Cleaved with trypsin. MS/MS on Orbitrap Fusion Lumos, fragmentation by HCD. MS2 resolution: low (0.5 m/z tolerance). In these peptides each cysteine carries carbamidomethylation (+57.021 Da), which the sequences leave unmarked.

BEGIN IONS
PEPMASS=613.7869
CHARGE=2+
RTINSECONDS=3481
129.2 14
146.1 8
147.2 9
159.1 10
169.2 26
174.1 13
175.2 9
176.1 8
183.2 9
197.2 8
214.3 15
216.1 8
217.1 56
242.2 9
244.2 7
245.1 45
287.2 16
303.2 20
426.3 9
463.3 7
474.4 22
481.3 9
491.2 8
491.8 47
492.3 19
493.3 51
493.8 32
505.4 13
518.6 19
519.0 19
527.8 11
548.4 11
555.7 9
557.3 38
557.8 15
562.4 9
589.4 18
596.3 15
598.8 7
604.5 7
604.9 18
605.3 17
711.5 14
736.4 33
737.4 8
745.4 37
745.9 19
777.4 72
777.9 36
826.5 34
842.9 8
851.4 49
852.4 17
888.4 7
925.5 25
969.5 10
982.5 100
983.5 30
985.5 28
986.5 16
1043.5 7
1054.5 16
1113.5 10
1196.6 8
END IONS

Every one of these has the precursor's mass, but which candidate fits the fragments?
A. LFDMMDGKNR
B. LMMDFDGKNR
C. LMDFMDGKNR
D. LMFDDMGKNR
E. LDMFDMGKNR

B, peptide LMMDFDGKNR. Matched ions (b and y): 7 for A, 12 for B, 8 for C, 9 for D and 6 for E.

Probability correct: 0.99
Labelled peaks:
175.2	y1
474.4	y4
589.4	y5
736.4	y6
851.4	y7
426.3	y7 2+
982.5	y8
491.8	y8 2+
1113.5	y9
557.3	y9 2+
245.1	b2
491.2	b4
548.4	y9-H2O 2+
217.1	a2
463.3	a4
604.9	prec-H2O 2+
737.4	y6 iso1
852.4	y7 iso1
983.5	y8 iso1